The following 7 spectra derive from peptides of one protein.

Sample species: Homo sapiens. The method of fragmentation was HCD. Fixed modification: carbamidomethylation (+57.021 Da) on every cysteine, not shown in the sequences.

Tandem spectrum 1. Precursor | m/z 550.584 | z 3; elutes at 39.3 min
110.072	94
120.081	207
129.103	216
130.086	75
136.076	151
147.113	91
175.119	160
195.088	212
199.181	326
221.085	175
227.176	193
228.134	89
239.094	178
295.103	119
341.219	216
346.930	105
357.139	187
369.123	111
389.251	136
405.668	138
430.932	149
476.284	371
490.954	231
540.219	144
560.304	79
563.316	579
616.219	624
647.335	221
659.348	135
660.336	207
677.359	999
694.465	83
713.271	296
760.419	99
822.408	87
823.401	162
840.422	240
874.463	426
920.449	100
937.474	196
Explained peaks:
175.119  y1
389.251  y3
476.284  y4
563.316  y5
677.359  y6
840.422  y7
937.474  y8
616.219  b4
713.271  b5
357.139  b5²⁺
405.668  b6²⁺
659.348  y6-H2O
660.336  y6-NH3
822.408  y7-H2O
823.401  y7-NH3
920.449  y8-NH3
110.072  immonium H
120.081  immonium F
136.076  immonium Y
Sequences that fit:
* [Acetyl]-HFECPPYNSSTIR	confident

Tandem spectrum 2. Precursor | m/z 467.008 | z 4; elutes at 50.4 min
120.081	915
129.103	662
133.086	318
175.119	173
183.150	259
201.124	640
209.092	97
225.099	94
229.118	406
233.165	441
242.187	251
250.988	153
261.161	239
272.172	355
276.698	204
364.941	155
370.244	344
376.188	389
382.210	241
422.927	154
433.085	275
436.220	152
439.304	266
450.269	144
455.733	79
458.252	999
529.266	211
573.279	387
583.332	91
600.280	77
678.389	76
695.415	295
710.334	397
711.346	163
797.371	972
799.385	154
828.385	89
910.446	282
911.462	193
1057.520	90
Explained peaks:
175.119  y1
272.172  y2
458.252  y3
573.279  y4
710.334  y5
797.371  y6
910.446  y7
455.733  y7²⁺
1057.520  y8
529.266  y8²⁺
242.187  b2
370.244  b3
695.415  b6
450.269  b4-NH3
678.389  b6-NH3
201.124  int LS
225.099  int SH
229.118  int ID
233.165  int IF-CO
261.161  int IF
376.188  int DIF
120.081  immonium F
Sequences that fit:
* LKQPIDIFLSHDWPR	confident

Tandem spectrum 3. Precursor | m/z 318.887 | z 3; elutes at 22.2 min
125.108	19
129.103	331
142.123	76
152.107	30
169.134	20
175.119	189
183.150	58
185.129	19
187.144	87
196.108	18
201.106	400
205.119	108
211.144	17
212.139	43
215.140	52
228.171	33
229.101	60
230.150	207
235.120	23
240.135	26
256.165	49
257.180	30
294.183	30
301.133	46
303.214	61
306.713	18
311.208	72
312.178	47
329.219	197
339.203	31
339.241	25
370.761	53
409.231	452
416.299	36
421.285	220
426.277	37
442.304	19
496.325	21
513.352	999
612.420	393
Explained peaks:
175.119  y1
303.214  y2
416.299  y3
513.352  y4
257.180  y4²⁺
612.420  y5
306.713  y5²⁺
370.761  y6²⁺
421.285  y7²⁺
215.140  b2
442.304  b4
496.325  y4-NH3
187.144  a2
183.150  int PL-CO
211.144  int PL
212.139  int TK-H2O
228.171  int KV
230.150  int TK
311.208  int TKV-H2O
329.219  int TKV
339.241  int PLK
Sequences that fit:
* LTKVPLKR	confident

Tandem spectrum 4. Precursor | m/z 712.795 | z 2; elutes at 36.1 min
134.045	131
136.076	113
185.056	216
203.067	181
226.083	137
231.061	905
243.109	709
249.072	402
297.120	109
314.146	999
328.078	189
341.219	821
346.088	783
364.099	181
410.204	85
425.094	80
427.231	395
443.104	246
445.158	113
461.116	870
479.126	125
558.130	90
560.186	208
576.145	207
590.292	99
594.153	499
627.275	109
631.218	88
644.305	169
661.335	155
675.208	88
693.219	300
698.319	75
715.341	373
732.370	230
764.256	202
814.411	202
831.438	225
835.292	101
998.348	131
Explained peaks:
134.045  y1
249.072  y2
364.099  y3
479.126  y4
594.153  y5
693.219  y6
764.256  y7
835.292  y8
243.109  b2
314.146  b3
427.231  b4
590.292  b5
661.335  b6
732.370  b7
831.438  b8
231.061  y2-H2O
346.088  y3-H2O
461.116  y4-H2O
576.145  y5-H2O
675.208  y6-H2O
226.083  b2-NH3
297.120  b3-NH3
410.204  b4-NH3
644.305  b6-NH3
715.341  b7-NH3
814.411  b8-NH3
445.158  int VDDD
136.076  immonium Y
Sequences that fit:
* NQAIYAAVDDDDD	confident

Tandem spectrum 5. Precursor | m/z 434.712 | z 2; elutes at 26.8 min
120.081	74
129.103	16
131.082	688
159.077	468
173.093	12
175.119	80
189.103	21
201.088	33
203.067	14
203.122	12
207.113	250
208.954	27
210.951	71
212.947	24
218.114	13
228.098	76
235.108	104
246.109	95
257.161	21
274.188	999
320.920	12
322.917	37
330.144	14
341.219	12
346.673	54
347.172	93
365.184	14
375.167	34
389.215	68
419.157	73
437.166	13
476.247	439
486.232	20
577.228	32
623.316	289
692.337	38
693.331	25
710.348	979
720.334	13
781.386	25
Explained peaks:
175.119  y1
274.188  y2
389.215  y3
476.247  y4
623.316  y5
710.348  y6
781.386  y7
159.077  b2
246.109  b3
257.161  y2-NH3
692.337  y6-H2O
346.673  y6-H2O²⁺
228.098  b3-H2O
375.167  b4-H2O
577.228  b6-H2O
131.082  a2
218.114  a3
203.067  int SD
207.113  int SF-CO
235.108  int SF
437.166  int SFSD
120.081  immonium F
Sequences that fit:
* SASFSDVR	confident

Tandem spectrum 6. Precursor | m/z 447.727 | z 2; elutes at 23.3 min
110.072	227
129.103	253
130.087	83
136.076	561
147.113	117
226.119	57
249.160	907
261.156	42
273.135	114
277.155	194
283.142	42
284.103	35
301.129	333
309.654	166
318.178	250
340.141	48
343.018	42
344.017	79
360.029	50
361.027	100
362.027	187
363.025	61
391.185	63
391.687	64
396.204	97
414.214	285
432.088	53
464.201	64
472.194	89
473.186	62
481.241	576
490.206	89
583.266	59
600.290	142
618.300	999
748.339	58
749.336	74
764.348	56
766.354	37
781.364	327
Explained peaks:
147.113  y1
261.156  y2
318.178  y3
481.241  y4
618.300  y5
309.654  y5²⁺
781.364  y6
391.185  y6²⁺
277.155  b2
414.214  b3
748.339  b6
129.103  y1-H2O
130.087  y1-NH3
396.204  b3-H2O
249.160  a2
273.135  int YH-CO
301.129  int YH
472.194  int HYGN
110.072  immonium H
136.076  immonium Y
391.687  y6²⁺ iso1
Sequences that fit:
* IYHYGNK	confident

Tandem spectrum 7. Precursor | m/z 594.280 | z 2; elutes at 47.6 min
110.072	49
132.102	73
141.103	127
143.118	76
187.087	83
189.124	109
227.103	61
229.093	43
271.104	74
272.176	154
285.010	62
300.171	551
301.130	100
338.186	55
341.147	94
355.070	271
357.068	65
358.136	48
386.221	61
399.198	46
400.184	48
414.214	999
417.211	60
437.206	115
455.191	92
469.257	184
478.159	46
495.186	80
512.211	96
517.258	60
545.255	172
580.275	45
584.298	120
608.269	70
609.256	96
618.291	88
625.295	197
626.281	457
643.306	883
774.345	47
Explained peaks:
132.102  y1
189.124  y2
417.211  y4
643.306  y6
774.345  y7
300.171  b2
414.214  b3
545.255  b4
399.198  y4-H2O
400.184  y4-NH3
625.295  y6-H2O
626.281  y6-NH3
272.176  a2
386.221  a3
517.258  a4
227.103  int PE
229.093  int NN
301.130  int WN
341.147  int PEN
358.136  int ENN
455.191  int PENN
512.211  int PENNG
Sequences that fit:
* LWNMPENNGL	confident

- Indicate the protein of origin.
  Lariat debranching enzyme (DBR1, Q9UK59).

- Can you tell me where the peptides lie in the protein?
  HFECPPYNSSTIR (136-148), LKQPIDIFLSHDWPR (164-178), IYHYGNK (180-186), LWNMPENNGL (302-311), SASFSDVR (462-469), LTKVPLKR (505-512), NQAIYAAVDDDDD (529-541).

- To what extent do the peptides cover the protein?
  74 of its 544 residues (14%).